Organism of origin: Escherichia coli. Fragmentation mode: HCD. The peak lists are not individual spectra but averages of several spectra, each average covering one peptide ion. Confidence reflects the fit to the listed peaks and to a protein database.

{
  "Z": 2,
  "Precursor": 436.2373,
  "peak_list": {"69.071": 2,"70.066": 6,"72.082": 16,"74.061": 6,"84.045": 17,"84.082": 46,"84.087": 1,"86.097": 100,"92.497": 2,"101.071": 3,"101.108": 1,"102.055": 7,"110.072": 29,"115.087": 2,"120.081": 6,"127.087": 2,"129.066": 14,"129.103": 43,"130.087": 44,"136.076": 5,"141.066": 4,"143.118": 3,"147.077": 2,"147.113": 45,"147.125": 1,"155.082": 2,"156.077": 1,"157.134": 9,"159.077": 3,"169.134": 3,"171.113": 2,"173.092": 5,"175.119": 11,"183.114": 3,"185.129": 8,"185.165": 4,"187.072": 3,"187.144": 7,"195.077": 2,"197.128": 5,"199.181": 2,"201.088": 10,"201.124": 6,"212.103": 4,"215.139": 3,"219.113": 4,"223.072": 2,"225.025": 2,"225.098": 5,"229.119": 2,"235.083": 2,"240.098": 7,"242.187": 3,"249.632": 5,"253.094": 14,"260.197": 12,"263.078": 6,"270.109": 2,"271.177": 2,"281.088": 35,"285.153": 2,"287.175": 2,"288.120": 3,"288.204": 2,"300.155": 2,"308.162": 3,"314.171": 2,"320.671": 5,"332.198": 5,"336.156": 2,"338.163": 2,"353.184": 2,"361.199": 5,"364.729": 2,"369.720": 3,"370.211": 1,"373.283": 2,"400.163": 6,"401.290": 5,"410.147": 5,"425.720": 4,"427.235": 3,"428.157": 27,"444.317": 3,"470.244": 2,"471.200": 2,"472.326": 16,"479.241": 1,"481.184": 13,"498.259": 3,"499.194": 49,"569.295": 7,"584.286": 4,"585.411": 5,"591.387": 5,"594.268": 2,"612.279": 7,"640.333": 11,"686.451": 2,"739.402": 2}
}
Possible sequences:
1. [Formyl]-DHFAILK | 0.99
Calculated mass: 870.4600 Da; Matched intensity: 65%; Order not fixed by the main ion series: none
Annotation: 84.082: K-NH3 immonium | 86.097: L/I immonium | 101.108: K immonium | 110.072: H immonium | 120.081: F immonium | 129.103: y1-H2O | 130.087: y1-NH3 | 147.113: y1 | 157.134: internal AI-CO | 185.129: internal AI | 219.113: internal FA | 242.187: y2-H2O | 253.094: a2 | 260.197: y2 | 263.078: b2-H2O | 281.088: b2 | 332.198: internal FAI | 364.729: y6++ | 373.283: y3 | 400.163: a3 | 410.147: b3-H2O | 427.235: precursor-H2O++ | 428.157: b3 | 444.317: y4 | 471.200: a4 | 481.184: b4-H2O | 499.194: b4 | 584.286: a5 | 591.387: y5 | 594.268: b5-H2O | 612.279: b5